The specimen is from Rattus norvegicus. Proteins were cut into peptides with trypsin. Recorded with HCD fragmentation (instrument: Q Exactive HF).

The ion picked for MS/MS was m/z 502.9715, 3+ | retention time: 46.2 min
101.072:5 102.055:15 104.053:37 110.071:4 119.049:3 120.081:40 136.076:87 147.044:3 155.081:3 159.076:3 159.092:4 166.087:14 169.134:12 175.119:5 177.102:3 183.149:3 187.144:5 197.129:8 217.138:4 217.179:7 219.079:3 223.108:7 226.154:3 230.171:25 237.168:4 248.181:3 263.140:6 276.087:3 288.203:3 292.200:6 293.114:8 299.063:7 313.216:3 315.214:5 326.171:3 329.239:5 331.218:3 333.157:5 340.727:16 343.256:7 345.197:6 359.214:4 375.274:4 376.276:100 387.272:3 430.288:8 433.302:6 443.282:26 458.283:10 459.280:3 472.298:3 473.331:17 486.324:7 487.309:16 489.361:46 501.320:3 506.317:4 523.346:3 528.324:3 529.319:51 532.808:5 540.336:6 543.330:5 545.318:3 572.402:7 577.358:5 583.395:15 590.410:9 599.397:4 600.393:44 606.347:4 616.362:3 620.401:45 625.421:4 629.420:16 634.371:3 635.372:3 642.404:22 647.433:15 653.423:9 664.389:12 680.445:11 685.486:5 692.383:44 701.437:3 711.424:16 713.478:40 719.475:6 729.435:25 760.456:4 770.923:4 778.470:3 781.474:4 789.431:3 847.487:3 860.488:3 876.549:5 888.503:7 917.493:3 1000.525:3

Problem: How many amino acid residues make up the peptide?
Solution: 10 amino acid residues.

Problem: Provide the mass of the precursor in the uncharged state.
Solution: From (m/z − 1.00728) × 3 we get 1505.893 Da.

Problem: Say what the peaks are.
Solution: imm. M at 104.053 | intact tag at 230.171 | y4-H2O++ at 315.214 | b1 at 345.197 | y1 at 376.276 | a2 at 430.288 | b2 at 458.283 | y2 at 489.361 | a3 at 501.320 | b3 at 529.319 | y3-H2O at 572.402 | y3 at 590.410 | y4-H2O at 629.420 | b4 at 642.404 | y4 at 647.433 | a5 at 701.437 | b5-H2O at 711.424 | b5 at 729.435 | y5-H2O at 760.456 | y5 at 778.470 | y6-H2O at 847.487 | b7 at 917.493

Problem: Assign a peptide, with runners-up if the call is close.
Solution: [TMT6plex]-DLALSMGTIK[TMT6plex] 99%

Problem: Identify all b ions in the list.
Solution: b1, b2, b3, b4, b5 and b7.

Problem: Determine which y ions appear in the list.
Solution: y1, y2, y3, y4 and y5.

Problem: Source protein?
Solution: Alpha-1-inhibitor 3 (A1i3, P14046), residues 1230 to 1239; number of other genes with the same peptide: 3.